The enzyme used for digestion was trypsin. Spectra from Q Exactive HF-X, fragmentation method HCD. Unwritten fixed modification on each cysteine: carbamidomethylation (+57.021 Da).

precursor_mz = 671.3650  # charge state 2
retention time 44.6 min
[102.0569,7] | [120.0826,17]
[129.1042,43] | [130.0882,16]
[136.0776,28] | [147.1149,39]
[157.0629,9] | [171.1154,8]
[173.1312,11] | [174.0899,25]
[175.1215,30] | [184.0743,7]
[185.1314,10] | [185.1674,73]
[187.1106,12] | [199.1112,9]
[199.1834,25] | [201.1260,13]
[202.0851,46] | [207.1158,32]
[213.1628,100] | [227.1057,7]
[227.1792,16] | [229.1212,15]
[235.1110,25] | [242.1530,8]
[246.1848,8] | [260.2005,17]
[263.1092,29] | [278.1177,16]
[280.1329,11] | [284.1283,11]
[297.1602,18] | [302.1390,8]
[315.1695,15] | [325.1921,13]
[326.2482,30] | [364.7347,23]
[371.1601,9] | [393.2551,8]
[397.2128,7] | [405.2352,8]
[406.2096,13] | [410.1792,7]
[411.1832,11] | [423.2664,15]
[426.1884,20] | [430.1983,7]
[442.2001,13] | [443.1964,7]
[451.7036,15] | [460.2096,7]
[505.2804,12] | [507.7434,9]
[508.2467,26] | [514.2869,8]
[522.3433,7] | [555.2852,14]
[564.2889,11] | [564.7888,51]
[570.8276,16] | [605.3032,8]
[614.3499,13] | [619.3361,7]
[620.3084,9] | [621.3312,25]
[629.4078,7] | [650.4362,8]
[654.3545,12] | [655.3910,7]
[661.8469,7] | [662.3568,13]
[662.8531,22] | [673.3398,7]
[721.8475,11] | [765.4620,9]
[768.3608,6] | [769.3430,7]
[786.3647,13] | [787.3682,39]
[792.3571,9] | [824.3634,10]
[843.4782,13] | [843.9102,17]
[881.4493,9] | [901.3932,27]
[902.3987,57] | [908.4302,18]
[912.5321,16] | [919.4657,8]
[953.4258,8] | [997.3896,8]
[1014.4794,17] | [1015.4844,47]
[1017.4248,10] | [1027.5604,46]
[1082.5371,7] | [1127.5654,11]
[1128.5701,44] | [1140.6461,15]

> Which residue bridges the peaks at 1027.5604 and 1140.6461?
The residue matching the gap of 113.0857 is leucine or isoleucine (L/I), residue mass 113.0841.

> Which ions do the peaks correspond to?
147.1149 y1+, 260.2005 y2+, 423.2664 y3+, 650.4362 y5+, 765.4620 y6+, 912.5321 y7+, 1027.5604 y8+, 514.2869 y8++, 1140.6461 y9+, 570.8276 y9++, 202.0851 b2+, 315.1695 b3+, 430.1983 b4+, 919.4657 b8+, 1082.5371 b9+, 129.1042 y1-H2O+, 130.0882 y1-NH3+, 505.2804 y8-H2O++, 184.0743 b2-H2O+, 297.1602 b3-H2O+, 174.0899 a2+, 662.3568 precursor-H2O++, 662.8531 precursor-NH3++, 120.0826 Imm-F, 136.0776 Imm-Y

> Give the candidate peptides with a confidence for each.
NSIDFDKVYLK
Confidence: 99%
Next best: none
Probably mixed in: VLLIDDHEMVR/2 at m/z 670.36, with 175.1215 y1+, 213.1628 b2+, 326.2482 b3+, 405.2352 y3+, 786.3647 y6+, 901.3932 y7+, 1014.4794 y8+, 1127.5654 y9+